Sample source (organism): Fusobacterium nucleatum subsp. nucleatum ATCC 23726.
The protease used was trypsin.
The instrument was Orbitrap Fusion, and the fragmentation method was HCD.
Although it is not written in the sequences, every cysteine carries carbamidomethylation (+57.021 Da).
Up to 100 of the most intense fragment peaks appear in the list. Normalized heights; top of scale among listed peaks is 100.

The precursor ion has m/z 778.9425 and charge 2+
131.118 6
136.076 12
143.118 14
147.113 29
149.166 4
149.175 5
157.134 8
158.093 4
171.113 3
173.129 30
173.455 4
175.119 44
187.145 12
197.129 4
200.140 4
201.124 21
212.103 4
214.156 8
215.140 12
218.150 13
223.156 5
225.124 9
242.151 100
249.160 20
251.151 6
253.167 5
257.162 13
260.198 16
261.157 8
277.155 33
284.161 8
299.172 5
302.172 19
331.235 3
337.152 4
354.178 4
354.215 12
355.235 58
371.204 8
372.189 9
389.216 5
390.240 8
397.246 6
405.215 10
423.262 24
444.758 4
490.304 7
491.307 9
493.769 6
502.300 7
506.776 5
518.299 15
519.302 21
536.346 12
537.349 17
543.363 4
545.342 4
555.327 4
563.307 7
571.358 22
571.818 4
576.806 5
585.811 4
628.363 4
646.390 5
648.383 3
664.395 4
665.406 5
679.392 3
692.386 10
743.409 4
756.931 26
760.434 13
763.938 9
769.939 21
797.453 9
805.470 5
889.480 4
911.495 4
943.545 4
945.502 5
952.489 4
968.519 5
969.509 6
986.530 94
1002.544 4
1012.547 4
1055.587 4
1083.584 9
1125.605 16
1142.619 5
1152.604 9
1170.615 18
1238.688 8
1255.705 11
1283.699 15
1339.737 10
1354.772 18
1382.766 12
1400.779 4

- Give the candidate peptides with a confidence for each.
  #1 SITLRPENTASLVR - 0.99

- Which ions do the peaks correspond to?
  175.119 is y1 | 545.342 is y5 | 646.390 is y6 | 760.434 is y7 | 889.480 is y8 | 986.530 is y9 | 493.769 is y9(2+) | 571.818 is y10(2+) | 1255.705 is y11 | 628.363 is y11(2+) | 201.124 is b2 | 302.172 is b3 | 571.358 is b5 | 797.453 is b7 | 911.495 is b8 | 1012.547 is b9 | 506.776 is b9(2+) | 1083.584 is b10 | 1170.615 is b11 | 585.811 is b11(2+) | 1283.699 is b12 | 1382.766 is b13 | 158.093 is y1-17 | 257.162 is y2-17 | 743.409 is y7-17 | 968.519 is y9-18 | 969.509 is y9-17 | 1125.605 is y10-17 | 563.307 is y10-17(2+) | 1238.688 is y11-17 | 1339.737 is y12-17 | 284.161 is b3-18 | 397.246 is b4-18 | 1152.604 is b11-18 | 576.806 is b11-18(2+) | 173.129 is a2 | 543.363 is a5 | 1055.587 is a10 | 1142.619 is a11 | 1354.772 is a13 | 769.939 is p-18(2+) | 187.145 is int IT-28 | 197.129 is int IT-18 | 215.140 is int IT